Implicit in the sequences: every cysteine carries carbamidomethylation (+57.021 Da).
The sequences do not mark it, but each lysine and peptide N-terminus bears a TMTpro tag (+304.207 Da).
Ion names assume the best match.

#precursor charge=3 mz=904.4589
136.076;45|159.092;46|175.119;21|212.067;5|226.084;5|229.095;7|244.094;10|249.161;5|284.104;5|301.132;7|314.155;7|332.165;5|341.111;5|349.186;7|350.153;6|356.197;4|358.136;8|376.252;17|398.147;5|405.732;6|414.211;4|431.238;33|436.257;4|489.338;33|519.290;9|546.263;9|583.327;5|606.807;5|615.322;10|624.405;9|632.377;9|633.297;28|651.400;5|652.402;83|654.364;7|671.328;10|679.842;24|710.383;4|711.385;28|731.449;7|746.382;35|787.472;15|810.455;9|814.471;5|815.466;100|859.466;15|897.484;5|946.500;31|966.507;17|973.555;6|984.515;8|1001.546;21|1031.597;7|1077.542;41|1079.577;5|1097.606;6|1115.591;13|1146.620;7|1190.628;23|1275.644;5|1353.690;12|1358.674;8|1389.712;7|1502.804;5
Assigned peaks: 175.119 is y1 +R | 431.238 is y4 +NAA | 546.263 is y5 +D | 633.297 is y6 +S | 746.382 is y7 +I | 859.466 is y8 +L | 946.500 is y9 +S | 1077.542 is y10 +M | 1190.628 is y11 +I | 1353.690 is y12 +Y | 376.252 is b1 +A | 489.338 is b2 +L | 652.402 is b3 +Y | 815.466 is b4 +Y | 1001.546 is b5 +W | 1115.591 is b6 +N | 1358.674 is b8 +NE | 414.211 is y4-NH3 | 624.405 is a3 | 787.472 is a4 | 973.555 is a5 | 226.084 is internal-NE-H2O | 229.095 is internal-NN | 244.094 is internal-NE | 301.132 is internal-WN | 314.155 is internal-IMS-H2O | 332.165 is internal-IMS | 350.153 is internal-YW | 358.136 is internal-NNE | 136.076 is immonium Y | 159.092 is immonium W
Likeliest peptide: ALYYWNNEYIMSLISDNAAR
Confidence in the match: firm
Next best: -
Mods: only the fixed ones | Molecular formula: C117[13C]7H184N28[15N]2O36S | Calculated mass: 2710.3386 Da | Precursor error: +6.0 ppm | Cleavages seen: 16 of 19 | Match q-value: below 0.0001
Likely interfering peptide: MFAGVSSIILNEDNSVVLGISSR (3+), giving 349.186 is y3 | 519.290 is y5 | 583.327 is b2 | 632.377 is y6 | 654.364 is b3 | 711.385 is b4 | 731.449 is y7 | 810.455 is b5 | 897.484 is b6 | 984.515 is b7 | 1097.606 is b8 | 1146.620 is y11 | 1389.712 is y13

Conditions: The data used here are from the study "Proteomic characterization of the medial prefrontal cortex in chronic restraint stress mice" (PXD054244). Sample: Mus musculus. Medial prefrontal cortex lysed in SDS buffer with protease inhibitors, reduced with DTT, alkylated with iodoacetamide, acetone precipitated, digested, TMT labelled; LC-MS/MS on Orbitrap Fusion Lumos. Sample details: material: medial prefrontal cortex. For digestion, trypsin was used. Recorded on Orbitrap Fusion Lumos.